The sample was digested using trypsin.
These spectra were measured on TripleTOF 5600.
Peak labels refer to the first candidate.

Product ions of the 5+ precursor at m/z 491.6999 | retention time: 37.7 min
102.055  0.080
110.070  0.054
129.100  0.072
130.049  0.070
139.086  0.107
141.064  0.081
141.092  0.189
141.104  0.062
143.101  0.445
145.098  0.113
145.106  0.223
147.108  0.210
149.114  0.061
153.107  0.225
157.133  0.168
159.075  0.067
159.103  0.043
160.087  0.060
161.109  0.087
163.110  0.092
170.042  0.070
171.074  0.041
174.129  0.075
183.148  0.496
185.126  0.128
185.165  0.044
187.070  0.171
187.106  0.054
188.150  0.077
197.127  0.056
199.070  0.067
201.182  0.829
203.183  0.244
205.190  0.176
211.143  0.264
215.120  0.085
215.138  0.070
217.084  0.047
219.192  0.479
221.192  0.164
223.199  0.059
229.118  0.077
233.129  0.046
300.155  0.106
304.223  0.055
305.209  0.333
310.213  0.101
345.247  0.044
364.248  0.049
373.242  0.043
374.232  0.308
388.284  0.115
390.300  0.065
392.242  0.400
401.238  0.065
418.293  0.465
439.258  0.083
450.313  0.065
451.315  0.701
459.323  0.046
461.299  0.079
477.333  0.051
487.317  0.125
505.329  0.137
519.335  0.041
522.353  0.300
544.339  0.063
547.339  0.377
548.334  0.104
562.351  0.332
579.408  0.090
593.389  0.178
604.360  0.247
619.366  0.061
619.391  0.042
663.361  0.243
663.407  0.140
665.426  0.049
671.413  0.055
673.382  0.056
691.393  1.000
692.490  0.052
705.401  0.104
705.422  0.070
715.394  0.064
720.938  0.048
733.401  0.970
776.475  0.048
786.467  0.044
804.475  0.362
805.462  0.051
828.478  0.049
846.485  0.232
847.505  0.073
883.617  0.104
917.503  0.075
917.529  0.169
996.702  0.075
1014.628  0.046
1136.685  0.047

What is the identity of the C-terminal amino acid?
That is lysine (K).

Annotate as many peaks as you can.
y_1 +K[iTRAQ8plex] (451.315) | y_2 +K[iTRAQ8plex] (883.617) | y_3 +I (996.702) | y_6^2+ +ESE (671.413) | b_1 +[iTRAQ8plex]-S (392.242) | b_2 +L (505.329) | b_3 +G (562.351) | b_4 +E (691.393) | b_5 +I (804.475) | b_2-H2O (487.317) | b_3-H2O (544.339) | b_4-H2O (673.382) | b_5-H2O (786.467) | a_1 (364.248) | a_2 (477.333) | internal LGE (300.155) | internal PIV (310.213) | internal PIVE (439.258) | imm E (102.055)

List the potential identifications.
[iTRAQ8plex]-SLGEIPIVESEIK[iTRAQ8plex]K[iTRAQ8plex] (0.99)
Looks chimeric with: [iTRAQ8plex]-LEGELALADK[iTRAQ8plex]DVAAK[iTRAQ8plex] [z=5] - y_2 (522.353) | b_2 (547.339) | y_3 (593.389) | b_3 (604.360) | b_4 (733.401) | b_5 (846.485) | b_6 (917.529)